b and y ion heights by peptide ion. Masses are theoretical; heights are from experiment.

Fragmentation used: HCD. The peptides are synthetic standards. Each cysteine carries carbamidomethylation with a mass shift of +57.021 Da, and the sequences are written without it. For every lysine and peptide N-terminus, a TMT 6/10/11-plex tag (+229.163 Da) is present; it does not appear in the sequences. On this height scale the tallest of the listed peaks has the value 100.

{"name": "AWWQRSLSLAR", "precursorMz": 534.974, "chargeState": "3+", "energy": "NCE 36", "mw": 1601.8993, "mz_values": [1244.674, 930.548, 801.424, 714.901, 679.383, 673.366, 651.857, 646.388, 622.841, 579.325, 559.356, 558.817, 522.782, 487.287, 479.266, 465.778, 446.272, 401.748, 359.240, 323.698, 301.207, 246.156, 175.119], "intensity_values": [5, 2, 11, 40, 45, 31, 13, 57, 58, 12, 21, 7, 8, 49, 19, 7, 39, 4, 9, 14, 32, 9, 100], "ann": ["b8", "y8", "b4", "b10(2+)", "b9(2+)", "b3", "y10(2+)", "y6", "b8(2+)", "b7(2+)", "y5", "y9(2+)", "b6(2+)", "b2", "b5(2+)", "y8(2+)", "y4", "y7(2+)", "y3", "y6(2+)", "b1", "y2", "y1"]}

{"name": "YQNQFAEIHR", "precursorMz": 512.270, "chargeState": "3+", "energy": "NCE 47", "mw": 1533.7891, "mz_values": [772.410, 763.394, 635.335, 625.342, 554.305, 521.292, 425.262, 393.234, 313.174, 312.178, 213.135, 175.119, 156.593], "intensity_values": [11, 9, 26, 32, 19, 64, 26, 100, 2, 21, 1, 59, 2], "ann": ["y6", "b4", "b3", "y5", "y4", "b2", "y3", "b1", "y5(2+)", "y2", "y3(2+)", "y1", "y2(2+)"]}

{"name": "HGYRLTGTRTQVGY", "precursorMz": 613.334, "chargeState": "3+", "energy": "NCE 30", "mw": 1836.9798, "mz_values": [1095.579, 982.495, 881.448, 824.426, 743.415, 736.386, 723.378, 686.886, 636.362, 587.314, 424.251, 372.211, 367.229, 338.171, 239.103, 182.081], "intensity_values": [26, 25, 21, 11, 34, 41, 15, 26, 11, 15, 10, 100, 20, 13, 80, 75], "ann": ["y10", "y9", "y8", "y7", "b4", "y13(2+)", "y6", "b10(2+)", "b9(2+)", "b3", "b2", "b4(2+)", "b1", "y3", "y2", "y1"]}

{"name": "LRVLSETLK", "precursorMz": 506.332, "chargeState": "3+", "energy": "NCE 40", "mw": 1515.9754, "mz_values": [1141.714, 1028.630, 1018.635, 927.582, 919.566, 806.482, 798.540, 719.450, 598.424, 590.407, 587.871, 571.361, 514.819, 499.355, 489.360, 464.295, 399.774, 376.276, 356.258, 343.254, 299.716, 295.707, 250.181, 245.184], "intensity_values": [11, 13, 6, 15, 12, 30, 4, 19, 4, 54, 5, 9, 21, 6, 62, 28, 9, 100, 4, 28, 4, 2, 34, 4], "ann": ["b8", "b7", "y7", "b6", "y6", "y5", "b5", "y4", "b3", "y3", "y8(2+)", "b8(2+)", "b7(2+)", "b2", "y2", "b6(2+)", "b5(2+)", "y1", "b4(2+)", "b1", "b3(2+)", "y3(2+)", "b2(2+)", "y2(2+)"]}

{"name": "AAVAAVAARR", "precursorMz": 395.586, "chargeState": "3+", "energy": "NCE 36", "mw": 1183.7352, "mz_values": [884.542, 854.530, 813.505, 783.493, 714.437, 712.456, 643.400, 613.387, 572.363, 542.350, 505.819, 473.294, 471.313, 442.775, 407.256, 402.257, 372.244, 357.722, 331.220, 322.204, 301.207, 286.685, 237.151, 201.632, 175.119], "intensity_values": [2, 1, 2, 2, 11, 6, 9, 51, 10, 100, 4, 23, 90, 10, 5, 8, 71, 7, 2, 5, 18, 7, 5, 2, 65], "ann": ["y9", "b8", "y8", "b7", "y7", "b6", "y6", "b5", "y5", "b4", "b9(2+)", "y4", "b3", "y9(2+)", "y8(2+)", "y3", "b2", "y7(2+)", "y2", "y6(2+)", "b1", "y5(2+)", "y4(2+)", "y3(2+)", "y1"]}

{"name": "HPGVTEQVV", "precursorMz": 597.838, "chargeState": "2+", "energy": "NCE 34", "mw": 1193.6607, "mz_values": [978.521, 850.462, 828.446, 721.419, 620.372, 539.298, 521.303, 489.764, 425.735, 367.229, 361.213, 345.213, 310.690, 217.155, 118.086], "intensity_values": [18, 22, 2, 8, 25, 12, 8, 100, 35, 51, 17, 2, 11, 9, 4], "ann": ["b7", "b6", "y8", "b5", "b4", "b8(2+)", "b3", "b7(2+)", "b6(2+)", "b1", "b5(2+)", "y3", "b4(2+)", "y2", "y1"]}

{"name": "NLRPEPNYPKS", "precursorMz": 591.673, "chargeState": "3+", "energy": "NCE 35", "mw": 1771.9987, "mz_values": [1213.653, 1160.615, 1050.589, 934.520, 837.467, 723.424, 613.398, 607.330, 560.361, 525.798, 467.763, 463.308, 457.297, 420.250, 362.216, 307.203, 280.684], "intensity_values": [7, 7, 4, 44, 8, 20, 3, 23, 100, 24, 9, 13, 6, 92, 3, 25, 12], "ann": ["b8", "y8", "b7", "y6", "y5", "y4", "b3", "b8(2+)", "y3", "b7(2+)", "y6(2+)", "y2", "b2", "b5(2+)", "y4(2+)", "b3(2+)", "y3(2+)"]}

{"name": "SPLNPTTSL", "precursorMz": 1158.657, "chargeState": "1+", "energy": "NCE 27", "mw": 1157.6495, "mz_values": [1027.562, 940.530, 842.462, 839.482, 738.435, 641.382, 632.325, 527.339, 518.282, 317.202], "intensity_values": [14, 22, 36, 17, 5, 100, 6, 22, 17, 20], "ann": ["b8", "b7", "y8", "b6", "b5", "b4", "y6", "b3", "y5", "b1"]}